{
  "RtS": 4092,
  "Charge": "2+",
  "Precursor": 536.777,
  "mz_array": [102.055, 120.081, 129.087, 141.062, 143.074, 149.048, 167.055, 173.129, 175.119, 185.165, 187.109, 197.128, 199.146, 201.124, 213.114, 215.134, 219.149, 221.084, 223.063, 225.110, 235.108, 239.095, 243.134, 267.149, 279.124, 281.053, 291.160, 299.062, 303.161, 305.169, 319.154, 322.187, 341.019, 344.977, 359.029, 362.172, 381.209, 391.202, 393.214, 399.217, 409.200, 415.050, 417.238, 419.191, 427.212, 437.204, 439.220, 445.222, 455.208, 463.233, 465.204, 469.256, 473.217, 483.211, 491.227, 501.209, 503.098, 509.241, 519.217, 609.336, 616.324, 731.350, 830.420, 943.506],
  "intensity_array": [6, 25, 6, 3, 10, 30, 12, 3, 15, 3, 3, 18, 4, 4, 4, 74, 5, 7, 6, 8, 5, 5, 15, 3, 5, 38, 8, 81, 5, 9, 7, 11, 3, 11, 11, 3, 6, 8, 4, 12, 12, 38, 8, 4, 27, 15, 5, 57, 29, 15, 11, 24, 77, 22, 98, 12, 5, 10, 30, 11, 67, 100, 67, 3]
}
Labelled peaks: 175.119 [y1] | 322.187 [y2] | 469.256 [y3] | 616.324 [y4] | 731.350 [y5] | 830.420 [y6] | 943.506 [y7] | 243.134 [b2] | 439.220 [b4-H2O] | 102.055 [a1] | 362.172 [internal VDF] | 509.241 [internal VDFF] | 120.081 [imm. F]
Best match: ELVDFFFR 99%
Formula: C53H73N11O13 | Matched intensity: 28% | Backbone bonds with an ion: 7 of 7 | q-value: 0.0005 | Measured neutral mass: 1071.539 Da

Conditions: The proteins were cleaved with trypsin.